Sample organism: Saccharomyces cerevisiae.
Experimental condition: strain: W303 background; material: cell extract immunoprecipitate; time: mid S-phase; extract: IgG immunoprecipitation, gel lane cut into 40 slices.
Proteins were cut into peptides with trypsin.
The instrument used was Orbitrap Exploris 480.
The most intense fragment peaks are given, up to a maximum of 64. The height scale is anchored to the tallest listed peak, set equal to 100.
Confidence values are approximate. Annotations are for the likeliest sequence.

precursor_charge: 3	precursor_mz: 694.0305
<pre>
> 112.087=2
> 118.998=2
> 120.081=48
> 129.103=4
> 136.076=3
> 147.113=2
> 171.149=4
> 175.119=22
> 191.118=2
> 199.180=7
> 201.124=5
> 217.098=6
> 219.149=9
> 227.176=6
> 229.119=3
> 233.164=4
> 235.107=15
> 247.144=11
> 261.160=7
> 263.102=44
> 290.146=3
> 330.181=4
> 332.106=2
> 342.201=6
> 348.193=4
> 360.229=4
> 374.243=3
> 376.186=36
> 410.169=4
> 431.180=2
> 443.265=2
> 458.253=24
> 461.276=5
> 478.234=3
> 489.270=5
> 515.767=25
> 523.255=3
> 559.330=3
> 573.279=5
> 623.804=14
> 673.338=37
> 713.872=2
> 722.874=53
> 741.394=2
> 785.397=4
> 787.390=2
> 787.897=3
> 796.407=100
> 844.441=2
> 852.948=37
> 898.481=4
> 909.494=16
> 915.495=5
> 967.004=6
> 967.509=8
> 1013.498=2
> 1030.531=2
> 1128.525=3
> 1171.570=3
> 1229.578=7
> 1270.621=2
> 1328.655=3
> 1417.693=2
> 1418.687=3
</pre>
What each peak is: [(112.087, "imm R-NH3"), (120.081, "imm F"), (175.119, "y1"), (199.180, "LL-CO internal"), (201.124, "VT internal"), (219.149, "FV-CO internal"), (227.176, "LL internal"), (229.119, "DL internal"), (233.164, "LF-CO internal"), (235.107, "a2"), (247.144, "FV internal"), (261.160, "LF internal"), (263.102, "b2"), (290.146, "y2"), (332.106, "TDD internal"), (342.201, "DLL internal"), (348.193, "a3"), (360.229, "LFV internal"), (374.243, "LLF internal"), (376.186, "b3"), (431.180, "VTDD internal"), (458.253, "y7^2"), (461.276, "a4"), (489.270, "b4"), (515.767, "y8^2"), (559.330, "y4"), (573.279, "y9^2"), (623.804, "y10^2"), (673.338, "y11^2"), (713.872, "y12-H2O^2"), (722.874, "y12^2"), (787.897, "y13-NH3^2"), (796.407, "y13^2"), (844.441, "y14-NH3^2"), (852.948, "y14^2"), (898.481, "y7-NH3"), (909.494, "y15^2"), (915.495, "y7"), (967.004, "y16^2"), (967.509, "y16^2 M+1"), (1013.498, "y8-NH3"), (1030.531, "y8"), (1128.525, "y9-NH3"), (1229.578, "y10-NH3"), (1328.655, "y11-NH3")]
Peptide candidates:
* FDLLFVVTDDINEIRDR (confident)
Modifications: none
Calculated monoisotopic mass: 2079.0637 Da
Mass error: +2.9 ppm
Share of listed intensity explained: 91%
Cleavages seen: 13 of 16
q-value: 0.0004
Source protein: DNA replication licensing factor MCM3 (MCM3, P24279)
Location: 543-559
Taxon: Saccharomyces cerevisiae
Precursor neutral mass: 2079.070 Da
Order not fixed by the main ion series: I11-E13, I14-R15